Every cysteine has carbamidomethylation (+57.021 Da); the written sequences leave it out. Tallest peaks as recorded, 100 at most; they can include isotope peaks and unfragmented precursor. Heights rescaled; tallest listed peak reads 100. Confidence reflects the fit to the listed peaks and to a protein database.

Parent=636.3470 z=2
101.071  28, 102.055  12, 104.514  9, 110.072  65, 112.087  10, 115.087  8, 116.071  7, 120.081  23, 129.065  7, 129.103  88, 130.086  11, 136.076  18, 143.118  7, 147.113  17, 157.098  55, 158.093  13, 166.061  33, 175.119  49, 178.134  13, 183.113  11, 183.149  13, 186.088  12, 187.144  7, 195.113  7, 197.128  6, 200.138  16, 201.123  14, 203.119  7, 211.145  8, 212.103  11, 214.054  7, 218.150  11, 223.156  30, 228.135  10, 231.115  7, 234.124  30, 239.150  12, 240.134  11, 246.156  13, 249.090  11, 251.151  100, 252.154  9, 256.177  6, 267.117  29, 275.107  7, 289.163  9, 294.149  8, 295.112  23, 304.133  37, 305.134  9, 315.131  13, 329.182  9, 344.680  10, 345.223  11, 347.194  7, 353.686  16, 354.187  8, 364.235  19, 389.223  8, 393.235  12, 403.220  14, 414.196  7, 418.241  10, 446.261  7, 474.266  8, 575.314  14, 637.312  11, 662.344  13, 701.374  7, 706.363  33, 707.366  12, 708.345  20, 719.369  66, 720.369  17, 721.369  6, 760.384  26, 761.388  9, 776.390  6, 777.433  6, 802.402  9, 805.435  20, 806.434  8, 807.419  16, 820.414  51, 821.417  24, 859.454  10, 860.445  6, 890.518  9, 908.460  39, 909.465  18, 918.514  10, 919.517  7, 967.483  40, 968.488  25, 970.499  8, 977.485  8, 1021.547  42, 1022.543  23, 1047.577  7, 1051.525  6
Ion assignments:
175.12,y1
289.16,y3
708.35,y7
807.42,y8
908.46,y9
1021.55,y10
251.15,b2
364.24,b3
158.09,y1-NH3
223.16,a2
110.07,immonium H
112.09,immonium R-NH3
136.08,immonium Y
252.15,b2 iso1
909.47,y9 iso1
1022.54,y10 iso1
Top candidate: LHLTVAANYGGR - 0.99
Elemental formula: C56H90N18O16 | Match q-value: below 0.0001 | Taxon: Bordetella bronchiseptica | Residues whose order the peaks leave open: L1-H2, A6-Y9
Likely also present: VRHPSEVLQVGQEVEAK (3+, m/z 635.68): y1 147.11, y2 218.15, b2 256.18, y3 347.19, b3 393.24, y4 446.26, b6 706.36, y7 760.38, b7 805.44, y8 859.45, b8 918.51

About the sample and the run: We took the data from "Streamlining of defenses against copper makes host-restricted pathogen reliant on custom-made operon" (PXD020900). organism=Bordetella bronchiseptica. The sample: material: cells; medium: Stainer-Scholte medium. The proteins had been digested by trypsin. The peptides were measured on Q Exactive.